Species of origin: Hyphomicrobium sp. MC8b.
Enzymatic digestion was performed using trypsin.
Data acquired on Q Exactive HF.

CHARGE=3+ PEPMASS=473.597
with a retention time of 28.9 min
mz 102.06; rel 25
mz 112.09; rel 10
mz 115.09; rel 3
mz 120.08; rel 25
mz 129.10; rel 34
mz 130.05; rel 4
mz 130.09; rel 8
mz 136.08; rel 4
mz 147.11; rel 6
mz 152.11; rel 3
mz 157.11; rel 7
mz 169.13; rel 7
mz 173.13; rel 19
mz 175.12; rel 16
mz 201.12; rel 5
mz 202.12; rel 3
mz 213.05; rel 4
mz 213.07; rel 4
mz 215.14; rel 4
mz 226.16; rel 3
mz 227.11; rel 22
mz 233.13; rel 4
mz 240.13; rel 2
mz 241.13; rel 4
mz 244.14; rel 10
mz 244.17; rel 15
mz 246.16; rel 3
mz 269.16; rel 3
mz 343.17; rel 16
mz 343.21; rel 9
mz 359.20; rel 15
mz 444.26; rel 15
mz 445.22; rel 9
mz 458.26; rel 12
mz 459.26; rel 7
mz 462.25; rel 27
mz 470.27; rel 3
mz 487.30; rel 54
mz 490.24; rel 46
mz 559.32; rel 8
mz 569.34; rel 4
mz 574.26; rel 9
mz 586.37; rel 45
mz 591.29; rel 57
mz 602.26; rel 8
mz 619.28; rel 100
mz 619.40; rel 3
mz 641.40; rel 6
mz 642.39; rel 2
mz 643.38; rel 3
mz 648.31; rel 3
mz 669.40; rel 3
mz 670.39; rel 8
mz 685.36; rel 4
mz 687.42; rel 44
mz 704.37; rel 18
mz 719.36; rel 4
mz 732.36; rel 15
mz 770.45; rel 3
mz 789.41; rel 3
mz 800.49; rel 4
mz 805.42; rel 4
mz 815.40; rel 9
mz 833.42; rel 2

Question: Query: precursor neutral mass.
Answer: M = (m/z − 1.00728) × 3 = 1417.769 Da.

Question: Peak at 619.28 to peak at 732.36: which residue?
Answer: Spacing 113.08 -> leucine or isoleucine (L/I), residue mass 113.08.

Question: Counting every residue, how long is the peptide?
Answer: 12 residues long.

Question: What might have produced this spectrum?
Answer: REGFELTVSRPK 0.99

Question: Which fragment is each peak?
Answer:
b5	619.28
a5	591.29
y4	487.30
b4	490.24
y5	586.37
y6	687.42
y1-18	129.10
a4	462.25
imm E	102.06
imm F	120.08
internal-TV-28	173.13
a6	704.37
b3	343.17
y2	244.17
b6	732.36
internal-TVSR	444.26
internal-SR	244.14
imm R-17	112.09
b7-18	815.40
internal-VSR	343.21
y6-17	670.39
b5-17	602.26
y1-17	130.09
y1	147.11
internal-TV	201.12
y7	800.49
y5-17	569.34
internal-LT	215.14
a7	805.42
y4-17	470.27
y2-18	226.16
y6-18	669.40
b7	833.42